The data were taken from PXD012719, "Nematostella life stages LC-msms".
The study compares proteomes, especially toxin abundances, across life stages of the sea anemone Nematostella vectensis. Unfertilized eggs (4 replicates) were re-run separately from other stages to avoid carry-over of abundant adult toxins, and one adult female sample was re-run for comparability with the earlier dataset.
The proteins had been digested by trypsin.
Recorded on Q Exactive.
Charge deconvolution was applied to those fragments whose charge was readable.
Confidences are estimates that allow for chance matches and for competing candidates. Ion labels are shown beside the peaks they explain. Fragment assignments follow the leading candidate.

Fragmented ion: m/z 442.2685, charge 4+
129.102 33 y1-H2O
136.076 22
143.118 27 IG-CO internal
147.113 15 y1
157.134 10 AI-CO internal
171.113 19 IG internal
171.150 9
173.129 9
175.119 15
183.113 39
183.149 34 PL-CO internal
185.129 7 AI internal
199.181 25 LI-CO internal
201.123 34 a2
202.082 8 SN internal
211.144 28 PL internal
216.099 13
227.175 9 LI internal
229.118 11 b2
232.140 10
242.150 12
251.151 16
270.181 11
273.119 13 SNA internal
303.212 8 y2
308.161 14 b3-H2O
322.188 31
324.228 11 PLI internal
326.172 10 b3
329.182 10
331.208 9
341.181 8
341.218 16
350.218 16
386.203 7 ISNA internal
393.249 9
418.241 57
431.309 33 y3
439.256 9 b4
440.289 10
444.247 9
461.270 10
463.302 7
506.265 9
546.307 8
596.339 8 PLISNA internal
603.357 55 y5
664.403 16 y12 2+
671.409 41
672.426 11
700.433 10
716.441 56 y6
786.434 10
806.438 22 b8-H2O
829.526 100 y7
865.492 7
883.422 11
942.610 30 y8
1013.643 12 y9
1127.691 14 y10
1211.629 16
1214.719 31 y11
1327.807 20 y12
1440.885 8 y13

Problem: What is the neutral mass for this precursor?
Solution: Neutral mass = 4 × (m/z − 1.00728) = 1765.045 Da.

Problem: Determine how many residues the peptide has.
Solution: Length: 16 residues.

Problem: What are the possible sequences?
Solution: EVPLISNAILIGDKRK (prob. 0.99)

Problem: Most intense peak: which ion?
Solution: The identity of the m/z 829.526 peak is y7: the last 7 residues (LIGDKRK), charge 1+.

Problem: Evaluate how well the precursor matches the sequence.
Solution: Error in ppm: -0.7 (calculated m/z 442.2688).